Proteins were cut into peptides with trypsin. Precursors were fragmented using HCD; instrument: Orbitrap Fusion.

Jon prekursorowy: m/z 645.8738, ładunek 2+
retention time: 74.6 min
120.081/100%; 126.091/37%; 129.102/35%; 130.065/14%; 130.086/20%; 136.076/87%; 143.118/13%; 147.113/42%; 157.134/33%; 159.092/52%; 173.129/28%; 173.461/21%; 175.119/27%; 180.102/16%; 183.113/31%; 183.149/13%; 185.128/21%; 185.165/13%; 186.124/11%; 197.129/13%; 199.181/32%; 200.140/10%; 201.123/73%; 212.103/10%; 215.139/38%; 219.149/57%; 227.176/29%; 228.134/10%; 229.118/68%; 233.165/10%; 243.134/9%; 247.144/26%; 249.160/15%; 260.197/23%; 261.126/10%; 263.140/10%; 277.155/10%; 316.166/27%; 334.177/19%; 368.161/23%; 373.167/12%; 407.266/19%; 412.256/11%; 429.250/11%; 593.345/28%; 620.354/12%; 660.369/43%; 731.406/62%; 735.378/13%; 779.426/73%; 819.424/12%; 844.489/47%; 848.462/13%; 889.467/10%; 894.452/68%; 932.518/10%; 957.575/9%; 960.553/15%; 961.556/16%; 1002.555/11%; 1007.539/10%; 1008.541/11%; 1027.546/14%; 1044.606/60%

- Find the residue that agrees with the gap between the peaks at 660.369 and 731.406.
  The difference is 71.037, which corresponds to alanine (A), residue mass 71.037.

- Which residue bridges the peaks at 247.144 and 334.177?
  The interval measures 87.033 and matches serine (S), residue mass 87.032.

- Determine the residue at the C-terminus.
  Residue: arginine (R).

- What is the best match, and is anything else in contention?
  FVSILAGLDSIR
Match probability: 0.99
Runners-up: nothing close

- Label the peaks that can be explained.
  120.081 F immonium, 175.119 y1+, 219.149 a2+, 247.144 b2+, 316.166 b3-H2O+, 334.177 b3+, 429.250 b4-H2O+, 660.369 y6+, 731.406 y7+, 844.489 y8+, 957.575 y9+, 1044.606 y10+

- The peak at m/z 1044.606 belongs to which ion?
  The peak at m/z 1044.606 is y10+: the last 10 residues (SILAGLDSIR), charge 1+.

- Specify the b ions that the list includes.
  b2 and b3.

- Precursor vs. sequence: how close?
  The theoretical value, m/z 645.8744, yields a relative error of -1.0 ppm.